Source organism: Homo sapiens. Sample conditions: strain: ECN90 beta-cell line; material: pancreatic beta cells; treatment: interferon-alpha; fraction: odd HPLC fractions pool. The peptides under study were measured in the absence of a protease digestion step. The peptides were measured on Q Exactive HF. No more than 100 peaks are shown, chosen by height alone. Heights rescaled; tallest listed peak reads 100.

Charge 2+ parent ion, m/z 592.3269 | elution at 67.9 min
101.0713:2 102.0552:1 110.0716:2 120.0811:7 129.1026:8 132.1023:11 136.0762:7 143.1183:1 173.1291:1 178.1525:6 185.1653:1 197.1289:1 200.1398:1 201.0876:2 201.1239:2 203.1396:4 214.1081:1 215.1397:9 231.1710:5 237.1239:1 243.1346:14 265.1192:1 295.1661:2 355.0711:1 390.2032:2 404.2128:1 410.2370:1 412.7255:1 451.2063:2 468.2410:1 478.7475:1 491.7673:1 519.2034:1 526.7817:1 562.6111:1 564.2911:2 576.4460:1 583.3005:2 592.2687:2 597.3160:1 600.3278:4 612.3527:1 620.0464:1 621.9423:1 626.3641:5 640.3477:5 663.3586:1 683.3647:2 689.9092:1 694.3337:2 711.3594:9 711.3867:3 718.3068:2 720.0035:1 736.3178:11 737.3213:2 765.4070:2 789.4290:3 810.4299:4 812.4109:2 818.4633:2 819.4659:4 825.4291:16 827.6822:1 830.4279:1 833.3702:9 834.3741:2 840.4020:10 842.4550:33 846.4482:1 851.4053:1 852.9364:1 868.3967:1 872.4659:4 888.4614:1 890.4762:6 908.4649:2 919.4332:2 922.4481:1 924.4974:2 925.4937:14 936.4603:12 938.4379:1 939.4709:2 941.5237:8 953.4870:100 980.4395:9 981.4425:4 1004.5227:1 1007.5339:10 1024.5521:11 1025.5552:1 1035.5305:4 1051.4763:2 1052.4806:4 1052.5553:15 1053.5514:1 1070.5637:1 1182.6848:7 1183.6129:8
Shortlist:
* LEFLHANQVI (confident, 99%)
Modifications: none
Molecular formula: C55H86N14O15
Calculated monoisotopic mass: 1182.6397 Da
Precursor error: -0.4 ppm
Share of listed intensity explained: 49%
Organism: Homo sapiens
Measured neutral mass: 1182.639 Da
Order taken from the database: L4-H5
Fragment assignments: 101.0713 immonium Q | 102.0552 immonium E | 110.0716 immonium H | 120.0811 immonium F | 132.1023 y1 | 215.1397 a2 | 231.1710 y2 | 243.1346 b2 | 390.2032 b3 | 404.2128 b7-H2O²⁺ | 451.2063 int(HANQ) | 468.2410 b8-H2O²⁺ | 526.7817 b9²⁺ | 612.3527 a5 | 640.3477 b5 | 711.3867 b6 | 825.4291 b7 | 924.4974 y8-NH3 | 925.4937 a8 | 936.4603 b8-NH3 | 941.5237 y8 | 953.4870 b8 | 1035.5305 b9-NH3 | 1052.5553 b9 | 1053.5514 b9 iso1 | 1070.5637 y9
Likely also present: KEEYADPFAL/2 at m/z 591.79, with 203.1396 y2 | 736.3178 b6 | 833.3702 b7 | 980.4395 b8 | 1051.4763 b9